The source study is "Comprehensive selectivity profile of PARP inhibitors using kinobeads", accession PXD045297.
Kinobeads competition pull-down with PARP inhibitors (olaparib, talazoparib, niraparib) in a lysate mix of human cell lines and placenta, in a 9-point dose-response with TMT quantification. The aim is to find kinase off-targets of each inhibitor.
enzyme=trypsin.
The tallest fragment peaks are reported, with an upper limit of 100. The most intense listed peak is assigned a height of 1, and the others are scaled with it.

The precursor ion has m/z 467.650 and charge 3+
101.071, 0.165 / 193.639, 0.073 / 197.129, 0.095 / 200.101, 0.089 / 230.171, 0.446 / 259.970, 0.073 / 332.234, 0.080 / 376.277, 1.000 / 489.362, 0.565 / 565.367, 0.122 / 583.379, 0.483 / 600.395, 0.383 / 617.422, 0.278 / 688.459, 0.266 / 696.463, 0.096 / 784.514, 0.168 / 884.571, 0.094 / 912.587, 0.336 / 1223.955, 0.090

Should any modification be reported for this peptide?
Yes, the peptide carries a TMT 6/10/11-plex tag on the N-terminus and a TMT 6/10/11-plex tag on K8.

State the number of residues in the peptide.
8 residues in total.

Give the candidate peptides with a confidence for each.
(+229.16)-RLTIAQIK(+229.16)
Assignment confidence: 99%

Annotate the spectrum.
y1 at 376.277 | y2 at 489.362 | b3-NH3 at 583.379 | whole tag at 230.171 | b6 at 912.587 | y3 at 617.422 | y4 at 688.459 | immonium Q at 101.071 | b4-NH3 at 696.463 | y6-H2O at 884.571 | b1++ at 193.639